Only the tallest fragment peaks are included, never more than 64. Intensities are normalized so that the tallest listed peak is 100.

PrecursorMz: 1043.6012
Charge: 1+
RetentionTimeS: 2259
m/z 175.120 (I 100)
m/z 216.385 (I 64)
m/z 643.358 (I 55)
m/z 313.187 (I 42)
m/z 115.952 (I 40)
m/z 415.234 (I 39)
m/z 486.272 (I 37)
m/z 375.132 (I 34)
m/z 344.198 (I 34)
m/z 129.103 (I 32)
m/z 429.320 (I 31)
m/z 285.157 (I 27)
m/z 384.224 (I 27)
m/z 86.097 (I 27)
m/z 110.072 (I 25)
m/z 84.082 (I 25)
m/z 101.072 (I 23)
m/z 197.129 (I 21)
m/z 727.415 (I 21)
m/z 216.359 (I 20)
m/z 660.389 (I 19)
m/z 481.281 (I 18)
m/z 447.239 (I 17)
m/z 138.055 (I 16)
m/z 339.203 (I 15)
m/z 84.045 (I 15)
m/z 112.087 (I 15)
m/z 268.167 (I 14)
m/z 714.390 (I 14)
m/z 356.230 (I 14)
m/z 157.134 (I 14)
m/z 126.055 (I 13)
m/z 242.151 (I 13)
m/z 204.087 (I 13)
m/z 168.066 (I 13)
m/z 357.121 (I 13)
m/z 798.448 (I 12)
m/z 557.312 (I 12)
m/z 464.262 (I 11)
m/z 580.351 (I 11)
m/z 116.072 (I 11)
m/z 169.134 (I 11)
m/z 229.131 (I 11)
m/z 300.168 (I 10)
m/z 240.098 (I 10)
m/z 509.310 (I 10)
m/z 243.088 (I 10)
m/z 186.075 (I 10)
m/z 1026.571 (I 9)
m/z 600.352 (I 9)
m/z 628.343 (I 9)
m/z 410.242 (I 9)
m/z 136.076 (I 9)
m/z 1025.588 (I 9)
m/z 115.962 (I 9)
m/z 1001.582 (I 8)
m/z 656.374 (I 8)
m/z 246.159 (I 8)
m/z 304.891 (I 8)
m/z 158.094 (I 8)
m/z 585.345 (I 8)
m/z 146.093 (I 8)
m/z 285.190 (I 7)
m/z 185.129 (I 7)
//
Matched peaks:
m/z 112.087: imm(R-NH3)
m/z 175.120: y1
m/z 242.151: b3
m/z 246.159: y2
m/z 268.167: internal APV
m/z 285.157: internal AAAA
m/z 313.187: b4
m/z 339.203: internal AAPV
m/z 344.198: internal PVF
m/z 356.230: a5
m/z 384.224: b5
m/z 415.234: internal APVF
m/z 464.262: y4
m/z 481.281: b6
m/z 486.272: internal PVFAA
m/z 580.351: b7
m/z 643.358: y6-NH3
m/z 660.389: y6
m/z 714.390: y7-NH3
m/z 727.415: b8
m/z 798.448: b9
m/z 1025.588: precursor-H2O
m/z 1026.571: precursor-NH3
Interpretation: VAAAAPVFAAR [0.99]
PTMs: none | Calculated mass: 1042.5924 Da | Mass error: +1.5 ppm | Bonds covered: 8 of 10 | Taxon: Hermetia illucens

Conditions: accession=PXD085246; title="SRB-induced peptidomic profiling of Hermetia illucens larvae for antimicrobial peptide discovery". The sample originates from Hermetia illucens. Protease: none. Setup: Q Exactive HF-X, HCD.